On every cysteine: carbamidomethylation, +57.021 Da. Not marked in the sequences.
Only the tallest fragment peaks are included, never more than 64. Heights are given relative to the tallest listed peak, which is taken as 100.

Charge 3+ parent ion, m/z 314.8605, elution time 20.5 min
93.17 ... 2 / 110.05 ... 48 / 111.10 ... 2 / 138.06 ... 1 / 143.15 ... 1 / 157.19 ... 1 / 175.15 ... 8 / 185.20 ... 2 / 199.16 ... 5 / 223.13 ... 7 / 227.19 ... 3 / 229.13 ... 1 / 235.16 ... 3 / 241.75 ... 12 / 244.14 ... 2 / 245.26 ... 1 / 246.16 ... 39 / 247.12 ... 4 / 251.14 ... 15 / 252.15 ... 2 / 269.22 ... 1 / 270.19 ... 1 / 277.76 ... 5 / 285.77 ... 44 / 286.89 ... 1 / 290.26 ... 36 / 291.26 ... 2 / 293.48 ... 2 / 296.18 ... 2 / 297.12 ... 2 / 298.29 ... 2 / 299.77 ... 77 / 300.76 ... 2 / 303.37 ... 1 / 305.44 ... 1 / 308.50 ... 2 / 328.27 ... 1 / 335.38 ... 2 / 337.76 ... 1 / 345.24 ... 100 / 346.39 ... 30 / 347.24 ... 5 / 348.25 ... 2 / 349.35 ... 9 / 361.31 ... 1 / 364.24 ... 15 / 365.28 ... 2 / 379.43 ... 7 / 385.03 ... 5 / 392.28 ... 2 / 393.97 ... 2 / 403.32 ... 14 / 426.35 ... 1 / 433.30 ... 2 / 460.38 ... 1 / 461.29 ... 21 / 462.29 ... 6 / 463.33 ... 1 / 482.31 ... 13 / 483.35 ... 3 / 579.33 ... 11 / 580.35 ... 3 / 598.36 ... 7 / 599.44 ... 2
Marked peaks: 175.15 y(1); 246.16 y(2); 345.24 y(3); 482.31 y(4); 241.75 y(4)++; 579.33 y(5); 290.26 y(5)++; 403.32 y(7)++; 251.14 b(2); 364.24 b(3); 461.29 b(4); 598.36 b(5); 299.77 b(5)++; 349.35 b(6)++; 223.13 a(2); 110.05 imm(H); 365.28 b(3) 13C; 462.29 b(4) 13C; 483.35 y(4) 13C; 599.44 b(5) 13C
Ranked matches:
1) HLLPHVAR (very high)
Mods: none
Elemental formula: C43H71N15O9
Mass error: +4.0 ppm
Share of listed intensity explained: 73%
Protein match: Putative L-lactate dehydrogenase (lldD, P9WND5)
Protein positions: 314-321
Protein's organism: Mycobacterium tuberculosis
Order not fixed by the main ion series: none

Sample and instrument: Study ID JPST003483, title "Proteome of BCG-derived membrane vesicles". Sample organism: Mycobacterium tuberculosis variant bovis BCG. Sample conditions: strain: BCG; material: membrane vesicles; extract: SDS-PAGE in-gel tryptic digest. Digestion was done with trypsin. For these measurements the instrument was LTQ Orbitrap Velos Pro. Fragments were measured at unit resolution, so match them within 0.5 m/z.